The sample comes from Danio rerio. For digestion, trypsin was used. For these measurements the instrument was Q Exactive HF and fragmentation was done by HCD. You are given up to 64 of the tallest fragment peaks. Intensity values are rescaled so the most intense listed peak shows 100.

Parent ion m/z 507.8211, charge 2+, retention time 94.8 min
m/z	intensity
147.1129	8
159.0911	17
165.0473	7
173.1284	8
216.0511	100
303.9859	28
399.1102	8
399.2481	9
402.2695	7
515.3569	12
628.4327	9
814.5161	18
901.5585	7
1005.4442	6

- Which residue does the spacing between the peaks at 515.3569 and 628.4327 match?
  The observed gap, 113.0758, agrees with the residue mass of leucine or isoleucine (L/I), 113.0841.

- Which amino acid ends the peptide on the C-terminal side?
  It is lysine (K).

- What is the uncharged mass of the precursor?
  1013.628 Da, which is the difference m/z − 1.00728 multiplied by 2.

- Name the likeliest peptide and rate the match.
  LSWLIGVVK (near certain)

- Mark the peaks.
  y1+	147.1129
W immonium	159.0911
a2+	173.1284
y7-NH3++	399.2481
y4+	402.2695
y5+	515.3569
y6+	628.4327
y7+	814.5161
y8+	901.5585